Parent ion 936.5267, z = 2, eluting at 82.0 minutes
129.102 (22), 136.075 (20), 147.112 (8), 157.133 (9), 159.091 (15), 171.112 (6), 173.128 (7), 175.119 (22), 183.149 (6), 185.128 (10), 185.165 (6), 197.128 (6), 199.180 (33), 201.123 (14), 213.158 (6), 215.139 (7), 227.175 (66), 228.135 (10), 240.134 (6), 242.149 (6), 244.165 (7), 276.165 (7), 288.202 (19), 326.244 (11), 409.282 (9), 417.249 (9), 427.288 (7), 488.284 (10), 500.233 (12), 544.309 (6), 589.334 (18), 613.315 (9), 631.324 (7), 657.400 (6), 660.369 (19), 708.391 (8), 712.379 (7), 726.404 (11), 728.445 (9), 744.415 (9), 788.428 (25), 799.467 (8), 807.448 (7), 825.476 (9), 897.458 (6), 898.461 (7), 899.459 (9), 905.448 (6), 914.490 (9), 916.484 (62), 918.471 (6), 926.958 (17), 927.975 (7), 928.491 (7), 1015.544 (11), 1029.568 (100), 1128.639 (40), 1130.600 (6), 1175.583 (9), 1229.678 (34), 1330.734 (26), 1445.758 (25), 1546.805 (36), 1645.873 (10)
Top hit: LLVTDTTVIQQATAELR
Probability: 0.99
PTMs: none
Molecular formula: C81H142N22O28
Theoretical neutral mass: 1871.0364 Da
Cleavages seen: 15 of 16
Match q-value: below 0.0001
Protein: Importin N-terminal domain-containing protein (100121570, A0A7M7G6M4)
Protein positions: 8-24
Organism: Nasonia vitripennis
Measured neutral mass: 1871.039 Da
Order not fixed by the main ion series: none
Marked peaks:
1029.568 → y9
227.175 → b2
916.484 → y8
1128.639 → y10
1546.805 → y14
1229.678 → y11
199.180 → a2
1330.734 → y12
1445.758 → y13
788.428 → y7
175.119 → y1
660.369 → y6
288.202 → y2
589.334 → y5
201.123 → internal-VT
726.404 → b7-H2O
326.244 → b3
488.284 → y4
1645.873 → y15
825.476 → b8-H2O
417.249 → y3
899.459 → y8-NH3
744.415 → b7
409.282 → b4-H2O
173.128 → internal-VT-CO
427.288 → b4
213.158 → internal-LV
185.165 → internal-LV-CO
242.149 → internal-IQ

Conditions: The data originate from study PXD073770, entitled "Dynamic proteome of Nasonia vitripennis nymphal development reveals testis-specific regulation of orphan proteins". Sample from Nasonia vitripennis. The digestion used trypsin. The instrument used was Q Exactive HF.